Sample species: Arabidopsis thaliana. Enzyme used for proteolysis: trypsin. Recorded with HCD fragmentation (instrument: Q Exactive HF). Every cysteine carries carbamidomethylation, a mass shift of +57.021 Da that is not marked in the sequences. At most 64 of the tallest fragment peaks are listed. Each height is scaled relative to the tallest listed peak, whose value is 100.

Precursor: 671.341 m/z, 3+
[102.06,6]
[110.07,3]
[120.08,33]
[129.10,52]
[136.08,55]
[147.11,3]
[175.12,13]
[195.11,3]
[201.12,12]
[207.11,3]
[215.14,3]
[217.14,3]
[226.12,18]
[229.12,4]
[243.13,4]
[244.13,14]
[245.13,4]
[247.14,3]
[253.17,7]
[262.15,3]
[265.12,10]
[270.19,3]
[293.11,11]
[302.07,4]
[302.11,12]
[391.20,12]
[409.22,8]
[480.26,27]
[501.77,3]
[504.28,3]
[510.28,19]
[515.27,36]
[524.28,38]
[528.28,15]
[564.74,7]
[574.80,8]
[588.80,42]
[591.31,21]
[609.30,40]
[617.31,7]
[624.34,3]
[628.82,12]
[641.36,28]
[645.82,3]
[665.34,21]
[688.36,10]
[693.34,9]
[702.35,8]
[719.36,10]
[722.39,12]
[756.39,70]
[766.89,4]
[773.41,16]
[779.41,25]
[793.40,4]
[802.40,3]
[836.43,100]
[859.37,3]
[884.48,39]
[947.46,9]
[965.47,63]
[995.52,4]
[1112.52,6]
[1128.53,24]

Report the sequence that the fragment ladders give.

The 3+ precursor at m/z 671.341 corresponds to a neutral mass of 2011.001 Da.

y ladder (C-terminus first), start = water + proton (19.018):
y1 175.12: +156.10 = R
y2 262.15: +87.03 = S
y3 409.22: +147.07 = F
y4 480.26: +71.04 = A
y5 609.30: +129.04 = E
y6 722.39: +113.09 = L/I
y7 779.41: +57.02 = G
y8 836.43: +57.02 = G
y9 965.47: +129.04 = E
y10 1128.53: +163.06 = Y
Intact peptide (MH+) less the final y ion: 883.48 = an open gap

We read the b series from the N-terminus, starting from a proton (1.007):
b2 270.19: +269.18 = a gap, perhaps L/I + R
b4 528.28: +258.09 = tentatively E + E
b5 641.36: +113.08 = L/I
b6 756.39: +115.03 = D
b7 884.48: +128.09 = K

Result: [269.18][258.09]LDKYEGGLEAFSR, incomplete where a mass is shown. Each L may be isoleucine.

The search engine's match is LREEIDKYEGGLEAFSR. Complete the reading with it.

269.18 = LR (calculated 269.185)
258.09 = EE (calculated 258.085)
Whole peptide: calculated 2011.001 Da, measured 2011.001.

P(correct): 0.99
Assignments:
mz,ion
102.06,immonium E
120.08,immonium F
136.08,immonium Y
175.12,y1
201.12,int ID-CO
215.14,int EI-CO
229.12,int ID
243.13,int EI
244.13,int DK
245.13,y2-NH3
253.17,b2-NH3
262.15,y2
265.12,int YE-CO
270.19,b2
293.11,int YE
409.22,y3
480.26,y4
515.27,b8-H2O 2+
524.28,b8 2+
528.28,b4
588.80,b9 2+
609.30,y5
617.31,b10 2+
624.34,b5-NH3
628.82,y11 2+
641.36,b5
645.82,b11 2+
665.34,parent-H2O 3+
722.39,y6
756.39,b6
766.89,b13 2+
779.41,y7
793.40,b14-H2O 2+
802.40,b14 2+
836.43,y8
884.48,b7
947.46,y9-H2O
965.47,y9
1128.53,y10